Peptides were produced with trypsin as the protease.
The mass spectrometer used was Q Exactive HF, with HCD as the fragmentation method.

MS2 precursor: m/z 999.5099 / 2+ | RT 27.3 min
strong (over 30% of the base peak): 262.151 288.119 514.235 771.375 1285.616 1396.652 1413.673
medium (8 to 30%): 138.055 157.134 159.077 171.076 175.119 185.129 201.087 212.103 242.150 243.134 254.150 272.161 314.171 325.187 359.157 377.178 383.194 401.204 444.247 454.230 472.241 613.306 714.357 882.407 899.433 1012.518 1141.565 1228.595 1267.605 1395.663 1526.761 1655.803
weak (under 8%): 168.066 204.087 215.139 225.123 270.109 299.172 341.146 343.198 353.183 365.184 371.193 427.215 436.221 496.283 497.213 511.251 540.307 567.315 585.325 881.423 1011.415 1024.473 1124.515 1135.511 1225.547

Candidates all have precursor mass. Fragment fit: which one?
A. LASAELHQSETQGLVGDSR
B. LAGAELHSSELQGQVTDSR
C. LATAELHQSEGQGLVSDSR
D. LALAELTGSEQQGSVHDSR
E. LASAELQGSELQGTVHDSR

The peptide is LASAELQGSELQGTVHDSR (E).

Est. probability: 99%
Ion assignments: 157.134 = a(2); 159.077 = internal-AS; 175.119 = y(1); 185.129 = b(2); 201.087 = internal-AE; 215.139 = internal-EL-CO; 225.123 = internal-EL-H2O; 242.150 = internal-LQ; 243.134 = internal-EL; 254.150 = b(3)-H2O; 262.151 = y(2); 270.109 = internal-SAE-H2O; 272.161 = b(3); 288.119 = internal-SAE; 299.172 = internal-LQG; 314.171 = internal-AEL; 325.187 = b(4)-H2O; 343.198 = b(4); 353.183 = internal-ELQ-H2O; 359.157 = internal-ASAE; 371.193 = internal-ELQ; 377.178 = y(3); 401.204 = internal-SAEL; 444.247 = a(5); 454.230 = b(5)-H2O; 472.241 = b(5); 497.213 = y(4)-NH3; 514.235 = y(4); 567.315 = b(6)-H2O; 585.325 = b(6); 613.306 = y(5); 714.357 = y(6); 771.375 = y(7); 881.423 = y(8)-H2O; 882.407 = y(8)-NH3; 899.433 = y(8); 1012.518 = y(9); 1141.565 = y(10); 1228.595 = y(11); 1285.616 = y(12); 1395.663 = y(13)-H2O; 1396.652 = y(13)-NH3; 1413.673 = y(13); 1526.761 = y(14); 1655.803 = y(15)